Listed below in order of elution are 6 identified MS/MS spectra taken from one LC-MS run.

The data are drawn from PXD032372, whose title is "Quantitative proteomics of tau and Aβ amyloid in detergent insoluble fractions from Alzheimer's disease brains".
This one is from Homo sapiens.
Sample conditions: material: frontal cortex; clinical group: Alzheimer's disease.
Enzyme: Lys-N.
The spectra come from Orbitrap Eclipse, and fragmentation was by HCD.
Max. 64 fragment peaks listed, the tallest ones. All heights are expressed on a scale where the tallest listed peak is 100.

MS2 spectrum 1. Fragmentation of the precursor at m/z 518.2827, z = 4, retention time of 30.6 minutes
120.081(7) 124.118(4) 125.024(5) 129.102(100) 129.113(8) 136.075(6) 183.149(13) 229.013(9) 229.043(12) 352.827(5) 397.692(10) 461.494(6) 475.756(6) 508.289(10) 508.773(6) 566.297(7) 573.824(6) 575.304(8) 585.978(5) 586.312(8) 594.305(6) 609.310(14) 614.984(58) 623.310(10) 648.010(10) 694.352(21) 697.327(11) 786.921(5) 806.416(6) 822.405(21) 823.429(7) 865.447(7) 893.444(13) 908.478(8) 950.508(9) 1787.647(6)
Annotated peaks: 508.289 -> y4, 623.310 -> y5 +D, 694.352 -> y6 +A, 822.405 -> y7 +Q, 950.508 -> y8 +K, 475.756 -> y8(2+), 573.824 -> y10(2+) +PV, 614.984 -> y16(3+), 461.494 -> y16(4+), 648.010 -> y17(3+) +V, 697.327 -> int. PERGQE, 120.081 -> imm(F), 129.113 -> imm(R)
Possible identities:
1. KVPERGQEPVKQADFVRS (confidence 0.90)

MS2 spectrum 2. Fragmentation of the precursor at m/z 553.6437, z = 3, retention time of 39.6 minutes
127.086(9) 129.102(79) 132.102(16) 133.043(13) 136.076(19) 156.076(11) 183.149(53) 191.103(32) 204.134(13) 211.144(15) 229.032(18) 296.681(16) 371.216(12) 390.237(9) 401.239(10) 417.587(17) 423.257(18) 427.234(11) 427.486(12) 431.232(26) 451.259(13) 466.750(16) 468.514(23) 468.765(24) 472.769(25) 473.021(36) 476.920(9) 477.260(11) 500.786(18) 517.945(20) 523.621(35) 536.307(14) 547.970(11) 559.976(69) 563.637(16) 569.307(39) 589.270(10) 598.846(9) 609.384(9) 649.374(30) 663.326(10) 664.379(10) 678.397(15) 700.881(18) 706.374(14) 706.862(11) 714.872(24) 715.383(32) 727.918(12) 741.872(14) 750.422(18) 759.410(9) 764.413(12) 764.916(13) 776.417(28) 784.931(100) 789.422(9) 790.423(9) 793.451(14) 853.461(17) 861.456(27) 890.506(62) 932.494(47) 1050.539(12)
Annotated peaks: 132.102 -> y1 +L, 793.451 -> y7, 890.506 -> y8 +P, 1050.539 -> y9 +C[+57.0215], 609.384 -> b5, 477.260 -> b8(2+) +C[+57.0215]PS, 714.872 -> b12(2+), 764.413 -> b13(2+) +V, 776.417 -> y7-NH3, 296.681 -> b5-NH3(2+), 706.374 -> b12-NH3(2+), 547.970 -> p-NH3(3+), 133.043 -> imm(C(cam)), 136.076 -> imm(Y), 764.916 -> b13(2+) 13C
Possible identities:
1. KRVPQC[+57.0215]PSGRVYVL (confidence 0.90)

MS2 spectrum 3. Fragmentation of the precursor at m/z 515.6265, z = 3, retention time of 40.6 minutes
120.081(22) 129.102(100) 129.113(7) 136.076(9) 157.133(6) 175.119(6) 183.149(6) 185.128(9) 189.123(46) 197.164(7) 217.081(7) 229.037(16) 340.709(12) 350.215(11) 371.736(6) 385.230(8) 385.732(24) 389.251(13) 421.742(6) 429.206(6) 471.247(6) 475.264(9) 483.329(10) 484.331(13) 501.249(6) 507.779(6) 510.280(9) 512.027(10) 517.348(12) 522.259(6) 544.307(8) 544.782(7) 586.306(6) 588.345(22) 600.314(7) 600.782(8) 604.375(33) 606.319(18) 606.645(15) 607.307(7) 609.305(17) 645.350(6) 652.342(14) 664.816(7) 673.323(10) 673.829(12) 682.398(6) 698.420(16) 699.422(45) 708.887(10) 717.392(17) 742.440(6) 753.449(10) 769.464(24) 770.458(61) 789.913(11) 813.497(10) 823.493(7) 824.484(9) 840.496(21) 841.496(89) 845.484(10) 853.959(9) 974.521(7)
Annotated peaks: 475.264 -> y4, 588.345 -> y5 +I, 717.392 -> y6 +E, 845.484 -> y7 +K, 974.521 -> y8 +E, 544.307 -> y9(2+) +I, 652.342 -> y11(2+) +SE, 708.887 -> y12(2+) +I, 600.314 -> y10-NH3(2+), 129.113 -> imm(R)
Possible identities:
1. KISEIEKEIARTQ (confidence 0.90)

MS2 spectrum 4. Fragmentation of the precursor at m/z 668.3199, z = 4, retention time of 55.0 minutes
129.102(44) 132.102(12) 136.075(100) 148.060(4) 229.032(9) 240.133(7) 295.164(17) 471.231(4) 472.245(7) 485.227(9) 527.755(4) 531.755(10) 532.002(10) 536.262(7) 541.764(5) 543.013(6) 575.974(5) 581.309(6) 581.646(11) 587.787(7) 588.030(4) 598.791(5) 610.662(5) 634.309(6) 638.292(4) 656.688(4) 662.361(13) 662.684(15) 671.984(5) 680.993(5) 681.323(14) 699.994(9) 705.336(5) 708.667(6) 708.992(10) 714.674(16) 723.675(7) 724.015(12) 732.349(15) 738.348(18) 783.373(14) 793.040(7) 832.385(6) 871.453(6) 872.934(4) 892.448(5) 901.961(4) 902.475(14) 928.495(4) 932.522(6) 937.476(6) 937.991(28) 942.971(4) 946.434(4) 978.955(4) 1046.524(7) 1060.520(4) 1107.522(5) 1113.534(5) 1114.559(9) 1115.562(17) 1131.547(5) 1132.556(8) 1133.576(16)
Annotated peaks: 132.102 -> y1 +I, 295.164 -> y2 +Y, 699.994 -> y18(3+), 832.385 -> b8, 485.227 -> b9(2+) +H, 541.764 -> b10(2+) +L, 598.791 -> b11(2+) +N, 634.309 -> b12(2+) +A, 680.993 -> b18(3+), 714.674 -> b19(3+) +T, 738.348 -> b20(3+) +A, 240.133 -> b2-H2O, 136.075 -> imm(Y)
Possible identities:
1. KEVESMGAHLNAYSTREHTAYYI (confidence 0.99)

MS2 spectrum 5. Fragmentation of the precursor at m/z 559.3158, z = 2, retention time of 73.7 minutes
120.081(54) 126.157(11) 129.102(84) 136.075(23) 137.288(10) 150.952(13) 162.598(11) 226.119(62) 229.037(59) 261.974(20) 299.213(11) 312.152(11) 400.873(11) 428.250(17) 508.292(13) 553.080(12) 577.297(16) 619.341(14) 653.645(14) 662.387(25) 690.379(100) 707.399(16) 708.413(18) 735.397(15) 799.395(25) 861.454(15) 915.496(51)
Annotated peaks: 428.250 -> y4, 299.213 -> b3 +KVA, 577.297 -> b5 +DY, 690.379 -> b6 +I, 915.496 -> b8 +PQ, 662.387 -> a6, 136.075 -> imm(Y)
Possible identities:
1. KVADYIPQLA (confidence 0.90)

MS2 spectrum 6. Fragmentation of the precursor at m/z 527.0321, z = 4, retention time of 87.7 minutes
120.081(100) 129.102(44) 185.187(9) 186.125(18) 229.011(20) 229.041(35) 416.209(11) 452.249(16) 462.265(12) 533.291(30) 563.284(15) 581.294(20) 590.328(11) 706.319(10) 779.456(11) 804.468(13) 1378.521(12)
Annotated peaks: 452.249 -> y4, 581.294 -> y5 +E, 129.102 -> b2(2+) +KK, 804.468 -> b7, 533.291 -> b9(2+) +FN, 563.284 -> y5-H2O, 186.125 -> int. GK, 120.081 -> imm(F)
Possible identities:
1. KKFLDTAFNLQAFEGKTF (confidence 0.90)